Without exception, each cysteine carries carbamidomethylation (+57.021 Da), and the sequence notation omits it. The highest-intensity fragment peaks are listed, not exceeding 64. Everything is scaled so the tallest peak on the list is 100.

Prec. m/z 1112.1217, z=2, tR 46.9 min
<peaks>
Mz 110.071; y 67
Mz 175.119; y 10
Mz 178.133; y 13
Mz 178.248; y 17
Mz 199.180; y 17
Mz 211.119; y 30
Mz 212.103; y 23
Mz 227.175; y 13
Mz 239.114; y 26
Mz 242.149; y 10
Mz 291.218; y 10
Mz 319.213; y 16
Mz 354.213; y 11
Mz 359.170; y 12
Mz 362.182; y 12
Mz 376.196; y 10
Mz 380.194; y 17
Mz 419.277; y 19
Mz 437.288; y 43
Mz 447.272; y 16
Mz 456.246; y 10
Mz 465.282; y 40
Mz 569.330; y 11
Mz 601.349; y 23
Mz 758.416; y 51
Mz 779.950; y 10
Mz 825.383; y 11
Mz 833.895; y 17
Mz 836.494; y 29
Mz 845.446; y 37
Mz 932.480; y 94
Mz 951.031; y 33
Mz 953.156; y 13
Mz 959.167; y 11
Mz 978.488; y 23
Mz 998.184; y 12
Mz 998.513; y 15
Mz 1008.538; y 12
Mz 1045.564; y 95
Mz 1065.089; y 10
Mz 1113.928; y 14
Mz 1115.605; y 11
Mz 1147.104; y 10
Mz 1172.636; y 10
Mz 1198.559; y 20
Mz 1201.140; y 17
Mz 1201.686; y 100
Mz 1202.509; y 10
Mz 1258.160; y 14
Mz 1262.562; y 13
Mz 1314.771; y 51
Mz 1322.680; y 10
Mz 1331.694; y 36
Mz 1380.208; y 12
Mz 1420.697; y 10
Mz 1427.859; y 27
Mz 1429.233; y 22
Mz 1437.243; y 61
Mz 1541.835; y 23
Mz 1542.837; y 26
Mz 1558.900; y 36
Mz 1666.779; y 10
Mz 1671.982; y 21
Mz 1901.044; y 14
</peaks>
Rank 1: GIAIDVLPLPQKPTDFSGAVGK (0.30)
Ions assigned: 242.149: b3 | 569.330: b6 | 779.950: b15++ | 978.488: y10 | 1331.694: y13 | 1541.835: y15 | 1542.837: y15 iso1 | 1558.900: b15

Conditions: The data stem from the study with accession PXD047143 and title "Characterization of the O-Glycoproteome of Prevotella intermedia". Source species: Prevotella intermedia ATCC 25611 = DSM 20706. The sample: strain: ATCC 25611. Proteins were digested with trypsin. Spectra were acquired on Orbitrap Fusion Lumos.